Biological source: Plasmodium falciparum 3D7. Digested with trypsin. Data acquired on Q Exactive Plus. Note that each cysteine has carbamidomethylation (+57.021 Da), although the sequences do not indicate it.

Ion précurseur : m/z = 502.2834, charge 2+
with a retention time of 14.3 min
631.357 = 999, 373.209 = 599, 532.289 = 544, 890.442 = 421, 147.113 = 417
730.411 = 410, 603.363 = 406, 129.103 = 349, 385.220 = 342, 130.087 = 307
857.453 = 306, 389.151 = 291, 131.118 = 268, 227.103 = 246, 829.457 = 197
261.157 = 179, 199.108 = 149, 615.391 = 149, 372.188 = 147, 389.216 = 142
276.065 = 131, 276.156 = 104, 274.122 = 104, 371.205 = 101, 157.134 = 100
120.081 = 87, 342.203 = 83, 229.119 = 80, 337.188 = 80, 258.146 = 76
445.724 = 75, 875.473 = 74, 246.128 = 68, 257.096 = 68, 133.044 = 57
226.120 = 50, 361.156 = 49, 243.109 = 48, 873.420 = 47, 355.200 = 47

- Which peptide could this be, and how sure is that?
  1. RLDFVPEK | high, 99%

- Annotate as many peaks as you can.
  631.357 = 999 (b5), 373.209 = 599 (y3), 532.289 = 544 (b4), 890.442 = 421 (?), 147.113 = 417 (y1)
730.411 = 410 (?), 603.363 = 406 (a5), 129.103 = 349 (y1-H2O), 385.220 = 342 (b3), 130.087 = 307 (y1-NH3)
857.453 = 306 (b7), 389.151 = 291 (?), 131.118 = 268 (?), 227.103 = 246 (internal-PE), 829.457 = 197 (a7)
261.157 = 179 (?), 199.108 = 149 (internal-PE-CO), 615.391 = 149 (?), 372.188 = 147 (?), 389.216 = 142 (?)
276.065 = 131 (?), 276.156 = 104 (y2), 274.122 = 104 (?), 371.205 = 101 (?), 157.134 = 100 (?)
120.081 = 87 (immonium F), 342.203 = 83 (?), 229.119 = 80 (internal-LD), 337.188 = 80 (?), 258.146 = 76 (y2-H2O)
445.724 = 75 (?), 875.473 = 74 (?), 246.128 = 68 (?), 257.096 = 68 (?), 133.044 = 57 (?)
226.120 = 50 (?), 361.156 = 49 (?), 243.109 = 48 (?), 873.420 = 47 (?), 355.200 = 47 (y3-H2O)
Probably mixed in: ICDLIQNK [z=2] - y2 261.157, b2 274.122, b3 389.151, y3 389.216, y6 730.411, y7 890.442